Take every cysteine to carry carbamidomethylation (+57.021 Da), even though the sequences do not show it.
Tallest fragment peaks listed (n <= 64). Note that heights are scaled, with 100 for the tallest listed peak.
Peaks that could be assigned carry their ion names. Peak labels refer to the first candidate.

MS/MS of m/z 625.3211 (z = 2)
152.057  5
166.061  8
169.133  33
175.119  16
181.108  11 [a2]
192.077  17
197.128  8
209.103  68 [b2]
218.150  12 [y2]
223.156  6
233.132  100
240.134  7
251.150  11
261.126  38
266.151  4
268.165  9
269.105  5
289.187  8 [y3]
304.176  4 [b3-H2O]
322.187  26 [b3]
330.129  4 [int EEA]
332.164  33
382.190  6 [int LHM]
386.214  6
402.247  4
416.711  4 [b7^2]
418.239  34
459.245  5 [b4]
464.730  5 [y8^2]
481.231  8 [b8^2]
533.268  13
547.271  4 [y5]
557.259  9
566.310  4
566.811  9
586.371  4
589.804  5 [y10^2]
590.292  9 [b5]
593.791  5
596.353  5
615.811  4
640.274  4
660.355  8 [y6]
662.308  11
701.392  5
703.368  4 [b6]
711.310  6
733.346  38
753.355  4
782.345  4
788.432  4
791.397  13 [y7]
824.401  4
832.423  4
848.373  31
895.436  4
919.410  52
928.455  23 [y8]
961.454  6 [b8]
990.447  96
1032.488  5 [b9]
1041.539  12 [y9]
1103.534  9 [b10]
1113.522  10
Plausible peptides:
* AHLHMLEEAAK (high, 99%)
PTMs: none
Monoisotopic mass: 1248.6285 Da
Precursor error: -0.7 ppm
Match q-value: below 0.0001
Source protein: Threonine--tRNA ligase (thrS, Q5LTX8)
Likely also present: M[Oxidation]IAADAEDAATR (2+), giving y1 175.119, b2 261.126, b3 332.164, y4 418.239, y5 533.268, y6 662.308, y7 733.346, y8 848.373, y9 919.410, y10 990.447

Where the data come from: Species listed for the study: Alteromonas macleodii and Ruegeria pomeroyi DSS-3. enzyme=trypsin. Measured on Orbitrap Fusion.